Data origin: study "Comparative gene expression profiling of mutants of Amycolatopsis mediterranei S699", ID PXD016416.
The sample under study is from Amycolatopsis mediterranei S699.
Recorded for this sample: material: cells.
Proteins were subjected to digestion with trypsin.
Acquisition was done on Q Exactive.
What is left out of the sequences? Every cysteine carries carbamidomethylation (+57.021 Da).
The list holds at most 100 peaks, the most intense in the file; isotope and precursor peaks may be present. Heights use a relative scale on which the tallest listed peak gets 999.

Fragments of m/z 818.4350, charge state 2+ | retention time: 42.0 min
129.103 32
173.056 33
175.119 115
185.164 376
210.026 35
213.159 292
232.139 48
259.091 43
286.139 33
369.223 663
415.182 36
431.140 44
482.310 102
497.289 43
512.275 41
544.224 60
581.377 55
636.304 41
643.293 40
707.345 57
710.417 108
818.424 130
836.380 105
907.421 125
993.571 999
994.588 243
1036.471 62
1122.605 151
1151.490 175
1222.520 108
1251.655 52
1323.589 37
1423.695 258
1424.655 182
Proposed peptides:
  VLGDEEPSVEVIPPR, firm, 99%
Modified residues: none
Theoretical neutral mass: 1634.8516 Da
Error: +2.4 ppm
Matched intensity: 70%
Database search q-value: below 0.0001
From protein: Uncharacterized protein (RAM_45390, A0A9R0P731)
Organism: Amycolatopsis mediterranei
Neutral mass: 1634.855 Da
Fragment ions: 173.056 int GD, 175.119 y1, 185.164 a2, 213.159 b2, 259.091 int EE, 286.139 int LGD, 369.223 y3, 415.182 int LGDE, 431.140 int GDEE, 482.310 y4, 497.289 y9++, 581.377 y5, 643.293 b6, 710.417 y6, 993.571 y9, 1122.605 y10, 1251.655 y11, 1423.695 y13
Probable second peptide in the scan: LVTTADEAEAAFADGR [z=2] - 232.139 y2, 636.304 y6, 707.345 y7, 907.421 y9, 1036.471 y10, 1151.490 y11